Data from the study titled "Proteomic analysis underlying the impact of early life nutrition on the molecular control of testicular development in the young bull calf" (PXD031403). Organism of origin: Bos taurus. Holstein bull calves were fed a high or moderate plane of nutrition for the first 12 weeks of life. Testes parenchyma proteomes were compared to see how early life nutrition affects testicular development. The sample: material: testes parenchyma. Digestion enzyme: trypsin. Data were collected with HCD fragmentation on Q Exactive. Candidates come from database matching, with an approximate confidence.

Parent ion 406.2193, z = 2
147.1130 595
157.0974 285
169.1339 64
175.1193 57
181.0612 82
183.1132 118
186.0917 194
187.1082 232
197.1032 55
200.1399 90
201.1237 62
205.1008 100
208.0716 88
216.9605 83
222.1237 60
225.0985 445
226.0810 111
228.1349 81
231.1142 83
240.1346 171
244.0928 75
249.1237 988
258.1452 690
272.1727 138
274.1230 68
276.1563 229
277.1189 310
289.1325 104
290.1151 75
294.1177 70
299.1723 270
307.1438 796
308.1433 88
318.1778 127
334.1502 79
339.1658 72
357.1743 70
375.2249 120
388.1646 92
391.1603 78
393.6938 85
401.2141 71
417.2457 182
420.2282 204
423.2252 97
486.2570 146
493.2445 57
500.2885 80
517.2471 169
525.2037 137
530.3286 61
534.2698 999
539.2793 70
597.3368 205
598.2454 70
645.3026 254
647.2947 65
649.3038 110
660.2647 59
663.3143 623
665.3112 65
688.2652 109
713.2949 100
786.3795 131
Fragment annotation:
175.1193	y1
187.1082	a2
272.1727	y2
299.1723	y5(2+)
401.2141	y3
500.2885	y4
597.3368	y5
Peptide matches:
- DVPVEPR (prob. 90%)
Modifications: none
Elemental formula: C35H58N10O12
Calculated mass: 810.4236 Da
Precursor mass error: +0.6 ppm
Explained intensity: 9%
Bond coverage: 5 of 6
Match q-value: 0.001
Protein match: Inter-alpha-trypsin inhibitor heavy chain H5 (ITIH5, A2VE29)
Organism: Bos taurus
Neutral mass: 810.424 Da